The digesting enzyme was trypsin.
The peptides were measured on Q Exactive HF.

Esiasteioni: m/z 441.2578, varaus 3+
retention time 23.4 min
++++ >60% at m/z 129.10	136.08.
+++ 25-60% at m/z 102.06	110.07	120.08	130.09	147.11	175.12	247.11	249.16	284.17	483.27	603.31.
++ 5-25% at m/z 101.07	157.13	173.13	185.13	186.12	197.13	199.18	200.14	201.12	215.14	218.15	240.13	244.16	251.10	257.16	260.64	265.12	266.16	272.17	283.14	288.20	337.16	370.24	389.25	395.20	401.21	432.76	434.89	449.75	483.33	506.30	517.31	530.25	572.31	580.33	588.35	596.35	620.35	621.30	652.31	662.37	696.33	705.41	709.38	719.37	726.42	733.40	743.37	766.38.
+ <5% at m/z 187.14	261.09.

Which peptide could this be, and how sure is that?
KQILNEIAQHK
Certainty: confident, 99%
Close rivals: none close

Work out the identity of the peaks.
101.07 (imm Q), 102.06 (imm E), 110.07 (imm H), 120.08 (b(2)-H2O^2+), 129.10 (y(1)-H2O), 130.09 (y(1)-NH3), 147.11 (y(1)), 240.13 (b(2)-NH3), 257.16 (b(2)), 266.16 (y(2)-H2O), 284.17 (y(2)), 337.16 (internal AQH), 370.24 (b(3)), 395.20 (y(3)-NH3), 483.27 (y(4)), 483.33 (b(4)), 596.35 (y(5)), 709.38 (b(6)-NH3), 726.42 (b(6))

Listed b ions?
b2, b3, b4 and b6.

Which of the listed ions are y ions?
y1, y2, y4 and y5.

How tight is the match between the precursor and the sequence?
The error is +0.1 ppm relative to the theoretical m/z of 441.2577.

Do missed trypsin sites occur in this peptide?
Yes: after K1 (1 in all).